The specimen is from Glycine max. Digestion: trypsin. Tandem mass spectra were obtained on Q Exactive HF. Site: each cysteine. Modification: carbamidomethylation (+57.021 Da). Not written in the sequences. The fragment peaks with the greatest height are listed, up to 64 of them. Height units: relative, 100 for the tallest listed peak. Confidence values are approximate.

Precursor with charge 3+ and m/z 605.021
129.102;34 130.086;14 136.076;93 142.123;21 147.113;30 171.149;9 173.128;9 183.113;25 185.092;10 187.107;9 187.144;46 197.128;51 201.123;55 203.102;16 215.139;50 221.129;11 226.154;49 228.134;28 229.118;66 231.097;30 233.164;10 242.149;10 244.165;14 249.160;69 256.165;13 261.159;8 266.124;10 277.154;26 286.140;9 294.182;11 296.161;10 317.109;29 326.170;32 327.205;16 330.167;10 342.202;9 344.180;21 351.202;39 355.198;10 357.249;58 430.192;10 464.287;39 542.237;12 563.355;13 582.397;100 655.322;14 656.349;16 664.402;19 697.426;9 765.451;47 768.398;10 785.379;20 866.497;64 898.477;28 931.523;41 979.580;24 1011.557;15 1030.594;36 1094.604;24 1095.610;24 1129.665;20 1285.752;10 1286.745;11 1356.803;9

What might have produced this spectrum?
ITEIAGVVVSFDPKPIK
Certainty: secure
Not ruled out: -

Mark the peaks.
[(147.113, "y1"), (357.249, "y3"), (582.397, "y5"), (697.426, "y6"), (931.523, "y8"), (1030.594, "y9"), (1129.665, "y10"), (1285.752, "y12"), (215.139, "b2"), (344.180, "b3"), (129.102, "y1-H2O"), (130.086, "y1-NH3"), (197.128, "b2-H2O"), (326.170, "b3-H2O"), (765.451, "b8-H2O"), (187.144, "a2"), (228.134, "int(AGV)"), (242.149, "int(IAG)"), (256.165, "int(GVV)"), (327.205, "int(AGVV)"), (1286.745, "y12 13C")]
Likely interfering peptide: IDLTTTVLGFK/2 at m/z 604.35, with b2 229.118, y2 294.182, b3 342.202, y3 351.202, y4 464.287, y5 563.355, y6 664.402, y8 866.497, y9 979.580, y10 1094.604